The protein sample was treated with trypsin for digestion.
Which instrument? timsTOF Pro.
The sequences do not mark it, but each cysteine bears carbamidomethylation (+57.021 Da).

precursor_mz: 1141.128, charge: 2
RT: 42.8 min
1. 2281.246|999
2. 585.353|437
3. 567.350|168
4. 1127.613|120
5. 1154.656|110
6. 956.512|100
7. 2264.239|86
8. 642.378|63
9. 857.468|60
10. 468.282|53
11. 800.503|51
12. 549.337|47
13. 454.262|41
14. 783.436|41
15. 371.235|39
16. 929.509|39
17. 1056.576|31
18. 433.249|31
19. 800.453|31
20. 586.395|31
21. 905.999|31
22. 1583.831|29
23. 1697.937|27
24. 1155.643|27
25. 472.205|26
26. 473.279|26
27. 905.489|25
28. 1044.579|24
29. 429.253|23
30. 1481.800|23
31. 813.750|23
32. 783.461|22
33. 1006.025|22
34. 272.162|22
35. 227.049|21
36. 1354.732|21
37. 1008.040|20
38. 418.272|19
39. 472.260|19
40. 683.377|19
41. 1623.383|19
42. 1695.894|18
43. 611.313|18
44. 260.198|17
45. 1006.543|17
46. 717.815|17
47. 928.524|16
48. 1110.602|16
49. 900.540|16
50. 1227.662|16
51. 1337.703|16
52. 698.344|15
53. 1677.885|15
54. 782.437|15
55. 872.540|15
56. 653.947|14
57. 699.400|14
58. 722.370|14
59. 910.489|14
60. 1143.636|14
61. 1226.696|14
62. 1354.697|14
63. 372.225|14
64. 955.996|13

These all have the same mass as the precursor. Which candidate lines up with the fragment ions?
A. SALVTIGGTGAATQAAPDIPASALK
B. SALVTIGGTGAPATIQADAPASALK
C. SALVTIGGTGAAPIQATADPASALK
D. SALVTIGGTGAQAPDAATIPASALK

Final answer: D, SALVTIGGTGAQAPDAATIPASALK. Tally of matched b and y ions: 14 for A, 14 for B, 14 for C and 18 for D.

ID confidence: 0.99
Marked peaks: 260.198 is y2, 418.272 is y4, 800.503 is y8, 1154.656 is y12, 1481.800 is y16, 905.489 is y20++, 955.996 is y21++, 272.162 is b3, 371.235 is b4, 585.353 is b6, 642.378 is b7, 699.400 is b8, 800.453 is b9, 857.468 is b10, 928.524 is b11, 1056.576 is b12, 1127.613 is b13, 1695.894 is b19, 783.461 is y8-NH3, 454.262 is b5-H2O, 567.350 is b6-H2O, 782.437 is b9-H2O, 910.489 is b11-H2O, 1677.885 is b19-H2O, 2281.246 is parent, 905.999 is y20++ 13C